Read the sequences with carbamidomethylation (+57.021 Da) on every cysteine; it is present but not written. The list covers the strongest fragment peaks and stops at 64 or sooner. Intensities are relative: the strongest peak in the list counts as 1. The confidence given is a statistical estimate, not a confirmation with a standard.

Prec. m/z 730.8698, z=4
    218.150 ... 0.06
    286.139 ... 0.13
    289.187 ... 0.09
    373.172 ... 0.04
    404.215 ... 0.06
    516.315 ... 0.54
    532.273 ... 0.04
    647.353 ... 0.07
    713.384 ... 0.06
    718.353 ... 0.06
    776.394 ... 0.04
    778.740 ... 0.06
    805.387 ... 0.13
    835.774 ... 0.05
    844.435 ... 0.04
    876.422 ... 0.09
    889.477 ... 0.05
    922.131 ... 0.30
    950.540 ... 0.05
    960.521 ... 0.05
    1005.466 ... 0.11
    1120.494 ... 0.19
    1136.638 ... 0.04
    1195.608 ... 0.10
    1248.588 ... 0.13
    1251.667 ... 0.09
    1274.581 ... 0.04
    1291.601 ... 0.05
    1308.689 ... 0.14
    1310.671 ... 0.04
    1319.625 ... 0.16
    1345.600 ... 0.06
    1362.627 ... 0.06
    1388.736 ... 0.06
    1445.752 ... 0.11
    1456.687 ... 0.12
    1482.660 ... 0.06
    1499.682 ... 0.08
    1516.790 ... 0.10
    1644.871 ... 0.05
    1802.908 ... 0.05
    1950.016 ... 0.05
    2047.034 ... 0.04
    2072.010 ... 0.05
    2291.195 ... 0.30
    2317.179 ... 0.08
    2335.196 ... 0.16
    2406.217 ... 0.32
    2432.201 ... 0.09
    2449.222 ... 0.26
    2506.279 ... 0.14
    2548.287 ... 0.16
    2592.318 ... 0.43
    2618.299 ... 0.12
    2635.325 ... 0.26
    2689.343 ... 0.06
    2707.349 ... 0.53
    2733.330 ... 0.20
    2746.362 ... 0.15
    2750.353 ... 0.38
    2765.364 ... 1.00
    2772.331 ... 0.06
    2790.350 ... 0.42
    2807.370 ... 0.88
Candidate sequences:
* LGDSVDGQRPLAVIHAK(+43.01)DEASWQDAAK, low
Observed mass: 2919.450 Da
Annotated peaks:
218.150: y2
286.139: b3
289.187: y3
373.172: b4
404.215: y4
532.273: y5
718.353: y6
778.740: y21³⁺
805.387: y7
876.422: y8
1005.466: y9
1120.494: y10
1291.601: y11
1308.689: b13
1345.600: y12-NH3
1362.627: y12
1482.660: y13-NH3
1499.682: y13
2317.179: y21-NH3
2432.201: y22-NH3
2449.222: y22
2548.287: y23
2618.299: y24-NH3
2635.325: y24
2733.330: y25-NH3
2750.353: y25
2790.350: y26-NH3
2807.370: y26

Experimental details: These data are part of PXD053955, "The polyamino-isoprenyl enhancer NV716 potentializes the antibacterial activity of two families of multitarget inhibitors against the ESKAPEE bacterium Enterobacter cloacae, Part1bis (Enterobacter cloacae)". In terms of species, the sample is from Enterobacter cloacae. The sample: strain: ATCC 23355; material: cell lysate; extract: streptavidin enrichment of click-labelled proteins. The peptides result from digestion with trypsin. Data were collected on Q Exactive Plus. Peaks come from MaxQuant's processed lists, in which most multiply charged fragments are given as 1+.